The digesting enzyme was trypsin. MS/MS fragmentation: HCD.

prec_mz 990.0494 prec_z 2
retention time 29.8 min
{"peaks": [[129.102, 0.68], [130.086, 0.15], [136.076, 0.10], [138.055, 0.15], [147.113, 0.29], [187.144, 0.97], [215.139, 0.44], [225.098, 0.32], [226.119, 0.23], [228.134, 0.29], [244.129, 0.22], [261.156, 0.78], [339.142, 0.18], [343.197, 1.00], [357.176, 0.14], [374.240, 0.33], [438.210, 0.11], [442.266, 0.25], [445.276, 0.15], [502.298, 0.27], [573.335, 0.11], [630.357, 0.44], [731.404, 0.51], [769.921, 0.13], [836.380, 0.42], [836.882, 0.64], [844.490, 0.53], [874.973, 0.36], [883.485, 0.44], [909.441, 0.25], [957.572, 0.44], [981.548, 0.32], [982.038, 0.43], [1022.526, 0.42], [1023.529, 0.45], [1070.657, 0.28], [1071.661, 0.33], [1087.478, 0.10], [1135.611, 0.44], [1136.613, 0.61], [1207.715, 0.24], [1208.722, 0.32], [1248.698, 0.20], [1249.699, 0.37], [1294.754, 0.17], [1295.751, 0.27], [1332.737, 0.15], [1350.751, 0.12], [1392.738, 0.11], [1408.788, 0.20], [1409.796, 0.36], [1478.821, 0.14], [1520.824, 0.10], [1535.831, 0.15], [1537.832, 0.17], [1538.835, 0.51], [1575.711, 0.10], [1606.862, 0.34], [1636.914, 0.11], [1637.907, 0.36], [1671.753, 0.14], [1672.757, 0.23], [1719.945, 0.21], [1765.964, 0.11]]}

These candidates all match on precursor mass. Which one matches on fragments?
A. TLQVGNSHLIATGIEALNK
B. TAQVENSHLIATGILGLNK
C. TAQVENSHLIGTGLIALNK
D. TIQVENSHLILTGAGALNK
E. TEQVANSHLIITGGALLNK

D, namely TIQVENSHLILTGAGALNK. The counts of b and y ions that match are 9 for A, 3 for B, 4 for C, 23 for D and 3 for E.

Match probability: 0.99
Fragment ions:
129.102 → y1-H2O
130.086 → y1-NH3
147.113 → y1
187.144 → a2
215.139 → b2
225.098 → int. SH
228.134 → int. QV
244.129 → y2-NH3
261.156 → y2
339.142 → int. NSH
343.197 → b3
357.176 → int. QVE
374.240 → y3
442.266 → b4
445.276 → y4
502.298 → y5
573.335 → y6
630.357 → y7
731.404 → y8
844.490 → y9
909.441 → b8
957.572 → y10
1022.526 → b9
1023.529 → b9 13C
1070.657 → y11
1071.661 → y11 13C
1135.611 → b10
1136.613 → b10 13C
1207.715 → y12
1208.722 → y12 13C
1248.698 → b11
1294.754 → y13
1295.751 → y13 13C
1408.788 → y14
1537.832 → y15
1636.914 → y16